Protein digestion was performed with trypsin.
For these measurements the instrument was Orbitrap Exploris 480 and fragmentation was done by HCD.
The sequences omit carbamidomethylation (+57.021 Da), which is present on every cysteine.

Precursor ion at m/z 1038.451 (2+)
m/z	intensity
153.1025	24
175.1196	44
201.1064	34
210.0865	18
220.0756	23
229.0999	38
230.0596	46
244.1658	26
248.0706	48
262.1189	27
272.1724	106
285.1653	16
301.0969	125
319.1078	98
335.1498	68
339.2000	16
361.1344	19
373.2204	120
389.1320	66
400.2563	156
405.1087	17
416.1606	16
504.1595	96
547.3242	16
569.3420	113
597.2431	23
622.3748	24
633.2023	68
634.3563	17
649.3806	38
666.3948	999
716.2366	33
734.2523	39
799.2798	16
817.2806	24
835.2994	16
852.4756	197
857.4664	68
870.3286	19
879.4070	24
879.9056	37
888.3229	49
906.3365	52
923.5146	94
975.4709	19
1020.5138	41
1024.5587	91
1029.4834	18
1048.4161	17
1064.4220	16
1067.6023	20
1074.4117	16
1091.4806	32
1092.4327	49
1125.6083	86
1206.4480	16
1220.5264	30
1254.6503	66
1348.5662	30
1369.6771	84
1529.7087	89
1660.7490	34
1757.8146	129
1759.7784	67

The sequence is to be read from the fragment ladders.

The neutral mass is 2074.887 Da for the 2+ precursor at m/z 1038.451.

The y-ion series, read from the C-terminus, with a start of 19.018 (water plus a proton):
y1 175.1196: +156.1018 = R
y2 272.1724: +97.0528 = P
y3 373.2204: +101.0480 = T
y5 569.3420: +196.1216 = maybe P + V; order not shown
y6 666.3948: +97.0528 = P
y7 852.4756: +186.0808 = W
y8 923.5146: +71.0390 = A
y9 1024.5587: +101.0441 = T
y10 1125.6083: +101.0496 = T
y11 1254.6503: +129.0420 = E
y12 1369.6771: +115.0268 = D
y13 1529.7087: +160.0316 = C(+57.02)
y14 1660.7490: +131.0403 = M
y15 1757.8146: +97.0656 = P
The last y ion falls 318.08 short of MH+, which corresponds to an unread stretch

b series, read from the N-terminus, beginning at a proton (1.007):
b2 248.0706: +247.0633 = maybe C(+57.02) + S; order not shown
b3 319.1078: +71.0372 = A
b4 416.1606: +97.0528 = P

From these steps alone: [247.0633 Da]APMCDETTAWP[196.1216 Da]TPR.

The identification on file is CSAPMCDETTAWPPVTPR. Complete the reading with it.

The gap of 247.0633 is C[Carbamidomethyl]S, calculated 247.063.
The gap of 196.1216 is PV, calculated 196.121.
The peptide's calculated mass is 2074.891 Da.

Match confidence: near certain
Annotation:
666.3948	y6
852.4756	y7
1757.8146	y15
301.0969	b3-H2O
373.2204	y3
569.3420	y5
272.1724	y2
319.1078	b3
504.1595	int. PMCD
923.5146	y8
1024.5587	y9
1529.7087	y13
1125.6083	y10
1369.6771	y12
633.2023	int. PMCDE
389.1320	int. PMC
1254.6503	y11
248.0706	b2
230.0596	b2-H2O
175.1196	y1
734.2523	int. PMCDET
229.0999	int. PM
879.9056	y15^2 iso1
201.1064	int. PM-CO
1660.7490	y14
879.4070	y15^2
220.0756	a2
405.1087	int. CDE
416.1606	b4